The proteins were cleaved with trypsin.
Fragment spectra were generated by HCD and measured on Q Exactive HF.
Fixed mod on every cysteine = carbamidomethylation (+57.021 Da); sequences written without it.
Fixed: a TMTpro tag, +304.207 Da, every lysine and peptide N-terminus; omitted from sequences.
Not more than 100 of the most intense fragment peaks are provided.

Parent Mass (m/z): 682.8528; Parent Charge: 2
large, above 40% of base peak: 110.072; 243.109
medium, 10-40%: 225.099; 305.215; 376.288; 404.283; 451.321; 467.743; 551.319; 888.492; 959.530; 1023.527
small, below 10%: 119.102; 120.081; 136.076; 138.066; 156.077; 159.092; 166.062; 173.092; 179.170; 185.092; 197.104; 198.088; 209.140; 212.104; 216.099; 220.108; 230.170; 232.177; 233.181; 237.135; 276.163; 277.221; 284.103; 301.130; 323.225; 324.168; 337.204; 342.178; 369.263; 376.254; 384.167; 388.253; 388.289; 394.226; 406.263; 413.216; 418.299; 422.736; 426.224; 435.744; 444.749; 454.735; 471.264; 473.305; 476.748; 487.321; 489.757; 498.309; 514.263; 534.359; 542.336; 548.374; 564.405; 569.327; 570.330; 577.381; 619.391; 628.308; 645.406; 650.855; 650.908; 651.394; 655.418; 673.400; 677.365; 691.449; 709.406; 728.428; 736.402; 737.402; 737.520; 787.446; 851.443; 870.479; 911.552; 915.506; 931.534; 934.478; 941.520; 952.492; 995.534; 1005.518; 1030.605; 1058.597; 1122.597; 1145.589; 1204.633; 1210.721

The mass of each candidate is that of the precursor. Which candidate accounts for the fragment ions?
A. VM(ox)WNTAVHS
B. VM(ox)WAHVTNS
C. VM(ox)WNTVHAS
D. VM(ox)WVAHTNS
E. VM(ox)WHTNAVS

VM(ox)WNTAVHS, listed as A. Matched b and y ions by option: 12 for A, 5 for B, 8 for C, 5 for D and 4 for E.

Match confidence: confident
Identified fragments:
- 243.109: y2+
- 342.178: y3+
- 413.216: y4+
- 514.263: y5+
- 628.308: y6+
- 404.283: b1+
- 551.319: b2+
- 737.402: b3+
- 851.443: b4+
- 952.492: b5+
- 1023.527: b6+
- 1122.597: b7+
- 225.099: y2-H2O+
- 324.168: y3-H2O+
- 487.321: b2-CH4SO+
- 673.400: b3-CH4SO+
- 787.446: b4-CH4SO+
- 888.492: b5-CH4SO+
- 934.478: b5-H2O+
- 959.530: b6-CH4SO+
- 1005.518: b6-H2O+
- 1058.597: b7-CH4SO+
- 376.288: a1+
- 709.406: a3+
- 995.534: a6+
- 650.855: precursor-CH4SO++
- 173.092: internal-TA
- 198.088: internal-NT-H2O
- 209.140: internal-VH-CO
- 216.099: internal-NT
- 237.135: internal-VH
- 301.130: internal-WN
- 110.072: imm. H
- 159.092: imm. W
- 305.215: whole tag